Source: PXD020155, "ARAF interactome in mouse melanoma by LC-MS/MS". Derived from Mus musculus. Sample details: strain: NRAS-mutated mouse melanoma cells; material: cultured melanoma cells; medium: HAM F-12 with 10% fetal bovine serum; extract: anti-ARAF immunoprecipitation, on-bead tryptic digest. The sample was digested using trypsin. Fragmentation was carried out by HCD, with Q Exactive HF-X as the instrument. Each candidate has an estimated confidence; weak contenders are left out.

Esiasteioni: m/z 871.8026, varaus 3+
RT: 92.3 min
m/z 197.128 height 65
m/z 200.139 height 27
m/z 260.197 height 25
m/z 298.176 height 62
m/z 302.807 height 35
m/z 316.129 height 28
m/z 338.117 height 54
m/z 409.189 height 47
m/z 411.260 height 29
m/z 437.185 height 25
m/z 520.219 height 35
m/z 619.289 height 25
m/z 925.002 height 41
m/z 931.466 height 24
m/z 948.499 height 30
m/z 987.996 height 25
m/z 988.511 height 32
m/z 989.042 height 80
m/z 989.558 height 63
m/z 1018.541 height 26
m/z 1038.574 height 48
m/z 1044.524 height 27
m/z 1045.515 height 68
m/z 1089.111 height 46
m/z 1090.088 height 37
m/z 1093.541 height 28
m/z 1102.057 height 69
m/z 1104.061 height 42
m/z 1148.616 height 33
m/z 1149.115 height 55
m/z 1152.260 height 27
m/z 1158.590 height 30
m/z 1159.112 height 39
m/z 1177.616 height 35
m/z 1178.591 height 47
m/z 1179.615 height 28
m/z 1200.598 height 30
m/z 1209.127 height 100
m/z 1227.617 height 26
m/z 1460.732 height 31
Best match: PVTLLDIYTHWQQTSELGQKQK
Match probability: 0.90
Modified residues: none
Elemental formula: C118H185N31O36
Error: +10.0 ppm
Matched intensity: 36%
Bond coverage: 8 of 21
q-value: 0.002
Observed mass: 2612.386 Da
Cleavage: one end was not made by the enzyme
Peak assignments:
mz,ion
197.13,b2
298.18,b3
411.26,b4
931.47,y15^2+
988.00,y16^2+
1018.54,y9
1045.52,y17^2+
1093.54,y18-NH3^2+
1102.06,y18^2+
1158.59,y19^2+
1200.60,y20-NH3^2+
1209.13,y20^2+
1460.73,y12